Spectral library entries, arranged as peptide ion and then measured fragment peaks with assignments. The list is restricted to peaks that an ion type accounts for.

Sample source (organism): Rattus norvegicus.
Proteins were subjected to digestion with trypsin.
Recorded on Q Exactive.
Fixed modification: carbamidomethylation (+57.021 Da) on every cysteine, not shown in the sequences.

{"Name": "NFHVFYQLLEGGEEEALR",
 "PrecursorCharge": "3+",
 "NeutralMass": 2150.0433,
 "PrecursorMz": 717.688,
 "mz_array": [120.080, 136.075, 175.119, 199.180, 227.174, 359.238, 399.180, 488.280, 498.247, 617.321, 645.318, 803.389, 808.381, 860.417, 936.443, 971.462, 989.456, 1049.517, 1102.538],
 "intensity_array": [745, 778, 542, 567, 204, 196, 352, 205, 329, 269, 373, 268, 261, 999, 515, 176, 899, 271, 287],
 "label": ["imm. F", "imm. Y", "y1", "LL-CO internal", "LL internal", "y3", "b3", "y4", "b4", "y5", "b5", "y7", "b6", "y8", "b7", "y9-H2O", "y9", "b8", "y10"]}
Match probability: 99%

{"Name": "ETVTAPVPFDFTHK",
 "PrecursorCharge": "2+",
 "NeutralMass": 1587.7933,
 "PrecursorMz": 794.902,
 "mz_array": [120.081, 129.103, 147.113, 213.088, 231.097, 312.154, 360.158, 413.203, 484.243, 532.291, 891.426, 1069.544, 1087.553, 1158.592, 1259.647],
 "intensity_array": [220, 252, 182, 833, 231, 264, 142, 280, 140, 148, 910, 121, 999, 177, 175],
 "label": ["imm. F", "y1-H2O", "y1", "b2-H2O", "b2", "b3-H2O", "PFD internal", "b4-H2O", "b5-H2O", "y4", "y7", "y9-H2O", "y9", "y10", "y11"]}
Match probability: 99%